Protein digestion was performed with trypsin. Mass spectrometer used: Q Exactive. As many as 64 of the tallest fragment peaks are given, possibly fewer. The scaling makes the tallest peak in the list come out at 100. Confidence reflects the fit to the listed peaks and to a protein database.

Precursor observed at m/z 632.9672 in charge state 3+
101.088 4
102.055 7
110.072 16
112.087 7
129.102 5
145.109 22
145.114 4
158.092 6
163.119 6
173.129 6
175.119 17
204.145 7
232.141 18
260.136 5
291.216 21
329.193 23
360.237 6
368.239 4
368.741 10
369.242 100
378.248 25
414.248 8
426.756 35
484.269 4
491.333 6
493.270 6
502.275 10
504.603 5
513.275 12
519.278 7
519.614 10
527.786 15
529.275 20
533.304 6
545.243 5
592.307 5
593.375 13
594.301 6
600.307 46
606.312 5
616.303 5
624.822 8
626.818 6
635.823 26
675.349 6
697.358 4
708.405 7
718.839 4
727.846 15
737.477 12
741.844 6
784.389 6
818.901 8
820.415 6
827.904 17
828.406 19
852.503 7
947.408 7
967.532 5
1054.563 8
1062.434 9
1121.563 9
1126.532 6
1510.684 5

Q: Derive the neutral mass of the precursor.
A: 1895.880 Da, the result of (m/z minus 1.00728) times 3.

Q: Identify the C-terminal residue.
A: Lysine (K).

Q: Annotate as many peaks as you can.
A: y1+ = 291.216; y2+ = 378.248; y4+ = 737.477; y4++ = 369.242; y5+ = 852.503; y5++ = 426.756; y6+ = 967.532; y6++ = 484.269; y7+ = 1054.563; y7++ = 527.786; y8++ = 592.307; y9++ = 635.823; b1+ = 232.141; y2-H2O+ = 360.237; y9-H2O++ = 626.818; y11-H3PO4++ = 727.846; y12-H3PO4++ = 784.389; b3-H3PO4+ = 414.248; b4-H3PO4+ = 529.275; b5-H3PO4+ = 616.303; b8-H3PO4+ = 947.408; b9-H3PO4+ = 1062.434; a1+ = 204.145; prec-H3PO4+++ = 600.307; Imm-E = 102.055; intact tag = 145.109

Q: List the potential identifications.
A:
  (+144.10)-SLS(+79.97)DSESDDSK(+144.10)SK(+144.10), highly likely
  (+144.10)-SLSDS(+79.97)ESDDSK(+144.10)SK(+144.10), less likely
Too few site-determining ions to place the modification firmly.